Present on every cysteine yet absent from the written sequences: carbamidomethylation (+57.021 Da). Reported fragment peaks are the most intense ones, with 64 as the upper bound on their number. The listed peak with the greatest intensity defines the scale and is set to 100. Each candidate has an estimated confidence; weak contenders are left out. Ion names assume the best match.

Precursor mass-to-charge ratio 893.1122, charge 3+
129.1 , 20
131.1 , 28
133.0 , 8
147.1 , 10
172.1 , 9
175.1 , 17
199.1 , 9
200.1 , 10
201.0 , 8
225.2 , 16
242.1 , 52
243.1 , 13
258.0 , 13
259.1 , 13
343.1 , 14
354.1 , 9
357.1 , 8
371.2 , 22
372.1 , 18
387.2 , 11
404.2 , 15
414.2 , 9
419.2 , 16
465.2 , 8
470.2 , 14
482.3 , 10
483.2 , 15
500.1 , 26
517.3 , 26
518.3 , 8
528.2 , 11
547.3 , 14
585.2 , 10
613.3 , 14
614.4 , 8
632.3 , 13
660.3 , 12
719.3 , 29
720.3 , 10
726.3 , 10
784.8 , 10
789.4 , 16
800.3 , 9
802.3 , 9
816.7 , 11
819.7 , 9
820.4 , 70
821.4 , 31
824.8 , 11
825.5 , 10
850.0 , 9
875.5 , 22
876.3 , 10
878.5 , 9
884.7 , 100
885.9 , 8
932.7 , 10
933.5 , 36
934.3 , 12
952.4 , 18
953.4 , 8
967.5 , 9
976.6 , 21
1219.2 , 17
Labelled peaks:
- 175.1: y1
- 404.2: y3
- 517.3: y4
- 632.3: y5
- 719.3: y6
- 820.4: y7
- 933.5: y8
- 824.8: y14^2
- 976.6: y17^2
- 242.1: b2
- 371.2: b3
- 500.1: b4
- 613.3: b5
- 726.3: b6
- 387.2: y3-NH3
- 354.1: b3-NH3
- 482.3: b4-H2O
- 483.2: b4-NH3
- 343.1: a3
- 259.1: y2-NH3 or y4^2
- 518.3: y4 iso1
- 720.3: y6 iso1
- 821.4: y7 iso1
- 934.3: y8 iso1
Peptide matches: {"LQEEIISSEKQEENSLTSDLQTR": "99%"}
Modifications: none; Molecular formula: C110H185N31O46; Calculated mass: 2676.3090 Da; Source protein: Chromatin remodeling regulator CECR2 (Cecr2, E9Q2Z1); Protein positions: 210-232; Neutral mass: 2676.315 Da; Order not shown by the fragments: L1-Q2, S7-E9, K10-S15, Q21-T22

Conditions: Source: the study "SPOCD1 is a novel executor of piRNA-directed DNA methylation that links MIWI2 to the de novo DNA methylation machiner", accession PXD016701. Sample source (organism): Mus musculus. Sample conditions: material: foetal testis; time: embryonic day 16.5; genotype: Spocd1 HA-tagged (Spocd1HA/+); treatment: benzonase; extract: anti-HA immunoprecipitation. Cleavage enzyme: trypsin. Recorded with HCD fragmentation (instrument: Orbitrap Fusion Lumos). Fragment tolerance: 0.5 m/z.